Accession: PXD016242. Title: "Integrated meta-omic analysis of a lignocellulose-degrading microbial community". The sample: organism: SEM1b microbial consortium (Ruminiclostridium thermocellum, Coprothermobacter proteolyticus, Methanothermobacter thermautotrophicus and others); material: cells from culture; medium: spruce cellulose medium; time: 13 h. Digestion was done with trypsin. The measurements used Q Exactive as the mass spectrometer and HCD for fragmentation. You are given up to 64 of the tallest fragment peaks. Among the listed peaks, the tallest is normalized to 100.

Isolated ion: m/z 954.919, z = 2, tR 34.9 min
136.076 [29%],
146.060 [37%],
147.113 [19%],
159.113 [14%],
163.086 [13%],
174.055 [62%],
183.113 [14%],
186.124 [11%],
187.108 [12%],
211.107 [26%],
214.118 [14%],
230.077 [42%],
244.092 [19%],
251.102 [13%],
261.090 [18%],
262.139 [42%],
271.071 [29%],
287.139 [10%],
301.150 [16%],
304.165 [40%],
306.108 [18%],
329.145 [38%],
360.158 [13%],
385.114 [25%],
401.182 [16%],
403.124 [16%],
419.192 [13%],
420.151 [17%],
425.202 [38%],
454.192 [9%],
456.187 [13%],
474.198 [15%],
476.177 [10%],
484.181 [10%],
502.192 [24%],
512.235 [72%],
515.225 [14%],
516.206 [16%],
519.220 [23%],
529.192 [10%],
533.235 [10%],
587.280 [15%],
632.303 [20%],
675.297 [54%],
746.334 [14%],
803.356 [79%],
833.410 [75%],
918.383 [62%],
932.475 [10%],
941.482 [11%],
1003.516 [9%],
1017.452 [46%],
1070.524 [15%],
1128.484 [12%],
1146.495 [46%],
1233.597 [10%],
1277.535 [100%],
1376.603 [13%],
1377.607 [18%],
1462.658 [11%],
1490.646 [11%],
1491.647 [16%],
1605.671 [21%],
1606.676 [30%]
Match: IW[Trp->Kynurenin]DNVMEVDGAYSYDK (prob. 85%)
Modifications: oxidation to kynurenine on W2
Matched intensity: 69%
Order not fixed by the main ion series: I1-W2
Explained peaks: [(147.113, "y1"), (262.139, "y2"), (425.202, "y3"), (512.235, "y4"), (675.297, "y5"), (746.334, "y6"), (803.356, "y7"), (918.383, "y8"), (1017.452, "y9"), (1146.495, "y10"), (1277.535, "y11"), (1376.603, "y12"), (1490.646, "y13"), (1605.671, "y14"), (304.165, "b2"), (419.192, "b3"), (533.235, "b4"), (632.303, "b5"), (1128.484, "y10-18"), (401.182, "b3-18"), (515.225, "b4-18"), (516.206, "b4-17"), (186.124, "internal NV-28"), (214.118, "internal NV"), (230.077, "internal DN"), (244.092, "internal DGA"), (251.102, "internal YS"), (261.090, "internal ME"), (306.108, "internal W[Trp->Kynurenin]D"), (329.145, "internal DNV"), (360.158, "internal VME"), (420.151, "internal W[Trp->Kynurenin]DN"), (474.198, "internal NVME"), (519.220, "internal W[Trp->Kynurenin]DNV"), (529.192, "internal YSYD"), (136.076, "imm. Y"), (1377.607, "y12 isotope"), (1491.647, "y13 isotope"), (1606.676, "y14 isotope")]